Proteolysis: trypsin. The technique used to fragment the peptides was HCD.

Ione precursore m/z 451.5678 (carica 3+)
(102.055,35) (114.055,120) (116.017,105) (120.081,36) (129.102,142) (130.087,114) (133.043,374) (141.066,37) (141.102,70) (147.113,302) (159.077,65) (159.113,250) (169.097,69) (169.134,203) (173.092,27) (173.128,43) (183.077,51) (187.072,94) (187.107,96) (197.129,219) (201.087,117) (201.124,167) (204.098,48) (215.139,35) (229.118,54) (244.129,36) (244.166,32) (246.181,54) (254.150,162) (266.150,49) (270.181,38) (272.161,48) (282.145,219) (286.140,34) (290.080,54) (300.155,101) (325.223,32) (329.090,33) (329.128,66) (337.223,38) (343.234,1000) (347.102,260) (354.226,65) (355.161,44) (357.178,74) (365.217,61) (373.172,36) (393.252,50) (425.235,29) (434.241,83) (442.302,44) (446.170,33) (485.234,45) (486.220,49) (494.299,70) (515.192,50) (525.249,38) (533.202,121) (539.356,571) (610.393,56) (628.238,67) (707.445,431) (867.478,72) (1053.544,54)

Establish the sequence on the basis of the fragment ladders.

The precursor has m/z 451.5678 and charge 3+, which gives a neutral mass of 1351.682 Da.

Start at 19.018 (water plus a proton) and follow the y series from the C-terminus:
y1 147.113: +128.095 = K
y2 246.181: +99.068 = V
y3 343.234: +97.053 = P
y4 442.302: +99.068 = V
y5 539.356: +97.054 = P
y6 610.393: +71.037 = A
y7 707.445: +97.052 = P
y8 867.478: +160.033 = C(+57.02)
y(n) 1053.544: +186.066 = perhaps W, or A + D, or E + G (order unknown)
From the end of the y ladder to the whole peptide (MH+): 299.14 = perhaps L/I + W (order unknown)

b series read N-terminus first; origin at a proton (1.007):
b1 114.055: +113.048 = A with the terminal +42.01
b2 201.087: +87.032 = S
b3 300.155: +99.068 = V
b4 357.178: +57.023 = G
b5 486.220: +129.042 = E

So the match is [Acetyl]-ASVGEC[Carbamidomethyl]PAPVPVK, and its mass works out to 1351.681 Da.

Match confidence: high
Peak assignments:
y1 +K 147.113
y2 +V 246.181
y3 +P 343.234
y4 +V 442.302
y5 +P 539.356
y5^2 270.181
y6 +A 610.393
y7 +P 707.445
y7^2 354.226
y8 +C[Carbamidomethyl] 867.478
y8^2 434.241
y10 +GE 1053.544
b1 +[Acetyl]-A 114.055
b2 +S 201.087
b3 +V 300.155
b4 +G 357.178
b5 +E 486.220
y1-H2O 129.102
y1-NH3 130.087
y3-H2O 325.223
b2-H2O 183.077
b3-H2O 282.145
b6-H2O 628.238
a2 173.092
a3 272.161
PA-CO internal 141.102
GE-CO internal 159.077
SV-CO internal 159.113
PA internal 169.097
PV-CO internal 169.134
GE internal 187.072
SV internal 187.107
PV internal 197.129
SVG internal 244.129
PAP internal 266.150
VGE internal 286.140
EC[Carbamidomethyl] internal 290.080
GEC[Carbamidomethyl]-H2O internal 329.090
C[Carbamidomethyl]PA internal 329.128
GEC[Carbamidomethyl] internal 347.102
PAPV internal 365.217
SVGE internal 373.172
PVPV internal 393.252
VGEC[Carbamidomethyl] internal 446.170
immonium E 102.055
immonium C(cam) 133.043